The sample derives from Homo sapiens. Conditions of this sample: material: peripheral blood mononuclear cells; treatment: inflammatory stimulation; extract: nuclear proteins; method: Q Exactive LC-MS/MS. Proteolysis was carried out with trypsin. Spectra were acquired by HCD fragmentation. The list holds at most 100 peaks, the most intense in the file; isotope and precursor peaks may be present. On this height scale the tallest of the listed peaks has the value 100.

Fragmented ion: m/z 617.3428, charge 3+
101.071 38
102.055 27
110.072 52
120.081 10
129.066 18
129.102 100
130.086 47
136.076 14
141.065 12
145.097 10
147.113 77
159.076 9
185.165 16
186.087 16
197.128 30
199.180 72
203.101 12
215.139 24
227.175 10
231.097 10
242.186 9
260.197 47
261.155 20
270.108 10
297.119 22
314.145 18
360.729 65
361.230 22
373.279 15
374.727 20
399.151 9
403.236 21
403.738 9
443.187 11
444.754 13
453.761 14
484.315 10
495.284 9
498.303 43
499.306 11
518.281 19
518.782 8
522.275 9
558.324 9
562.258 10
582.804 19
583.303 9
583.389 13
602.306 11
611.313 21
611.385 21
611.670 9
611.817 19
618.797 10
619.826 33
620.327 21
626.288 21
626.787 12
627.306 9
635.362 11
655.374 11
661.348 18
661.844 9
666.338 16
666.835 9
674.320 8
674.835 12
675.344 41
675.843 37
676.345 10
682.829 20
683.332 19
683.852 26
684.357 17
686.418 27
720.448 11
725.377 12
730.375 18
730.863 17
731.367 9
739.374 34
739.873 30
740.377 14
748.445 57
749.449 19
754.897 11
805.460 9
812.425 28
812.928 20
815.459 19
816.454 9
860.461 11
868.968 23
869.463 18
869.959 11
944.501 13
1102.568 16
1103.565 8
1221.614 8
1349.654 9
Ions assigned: 129.10 -> y1-18, 147.11 -> y1, 199.18 -> a2, 748.45 -> b6, 110.07 -> imm(H), 130.09 -> y1-17, 260.20 -> y2, 498.30 -> b4, 675.34 -> b12^2, 101.07 -> imm(Q), 675.84 -> b12^2 isotope, 739.37 -> b13^2, 739.87 -> b13^2 isotope, 812.43 -> y14^2, 686.42 -> y6, 102.06 -> imm(E), 868.97 -> y15^2, 403.24 -> b7^2, 611.31 -> b11^2, 611.39 -> b5, 812.93 -> y14^2 isotope, 374.73 -> b6^2, 815.46 -> y7, 518.28 -> b9^2, 749.45 -> b6 isotope, 582.80 -> b10^2, 611.82 -> b11^2 isotope, 730.38 -> b13-18^2, 869.46 -> y15^2 isotope, 314.15 -> internal-GQQ, 730.86 -> b13-17^2, 666.34 -> b12-18^2, 186.09 -> internal-GQ, 1102.57 -> y10, 373.28 -> y3, 453.76 -> b8^2, 740.38 -> b13^2 2nd isotope, 944.50 -> y8, 444.75 -> b8-18^2, 583.39 -> a5, 203.10 -> internal-TE-28, 141.07 -> internal-GT-18, 499.31 -> b4 isotope, 860.46 -> y15-17^2, 443.19 -> internal-EGQQ, 720.45 -> a6, 869.96 -> y15^2 2nd isotope, 602.31 -> b11-18^2, 676.35 -> b12^2 2nd isotope, 231.10 -> internal-TE, 227.18 -> b2, 484.32 -> y4-17, 805.46 -> b7, 583.30 -> b10^2 isotope, 403.74 -> b7^2 isotope, 242.19 -> y2-18, 666.84 -> b12-18^2 isotope, 159.08 -> internal-GT, 522.28 -> internal-DRIH, 611.67 -> p-17^3, 731.37 -> b13-17^2 isotope, 1103.57 -> y10 isotope, 1221.61 -> b11, 518.78 -> b9^2 isotope
First choice: IIDRIHGTEEGQQILK - 99%
Bond coverage: 14 of 15
Residues whose order the peaks leave open: D3-R4